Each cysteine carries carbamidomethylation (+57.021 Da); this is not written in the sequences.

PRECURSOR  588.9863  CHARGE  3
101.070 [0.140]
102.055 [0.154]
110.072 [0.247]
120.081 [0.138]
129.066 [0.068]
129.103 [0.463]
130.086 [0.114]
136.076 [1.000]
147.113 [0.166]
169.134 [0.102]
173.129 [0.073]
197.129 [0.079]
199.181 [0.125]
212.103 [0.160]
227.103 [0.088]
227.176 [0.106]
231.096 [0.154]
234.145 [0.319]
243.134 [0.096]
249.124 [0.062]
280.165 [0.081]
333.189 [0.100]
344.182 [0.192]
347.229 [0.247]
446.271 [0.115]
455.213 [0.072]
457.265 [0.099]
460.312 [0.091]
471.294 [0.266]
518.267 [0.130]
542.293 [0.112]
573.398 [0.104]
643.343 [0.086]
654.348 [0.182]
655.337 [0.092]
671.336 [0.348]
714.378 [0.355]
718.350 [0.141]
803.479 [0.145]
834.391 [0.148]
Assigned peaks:
147.113: y1
234.145: y2
347.229: y3
460.312: y4
573.398: y5
542.293: b5
671.336: b6
834.391: b7
129.103: y1-H2O
130.086: y1-NH3
643.343: a6
199.181: LI-CO internal
227.176: LI internal
231.096: TE internal
243.134: EL internal
344.182: TEL internal
457.265: TELI internal
101.070: imm. Q
102.055: imm. E
136.076: imm. Y
Call: KLNGEEYQTELIISK
How sure: 0.99
Runners-up: none
Elemental formula: C78H129N19O27
Monoisotopic mass: 1763.9305 Da
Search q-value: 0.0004
Measured neutral mass: 1763.937 Da
Residues whose order the peaks leave open: K1-E5, Q8-E10

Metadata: Conditions of this sample: organism: Treponema pedis; material: cell pellet. Digest: trypsin. The measurements were made on Q Exactive.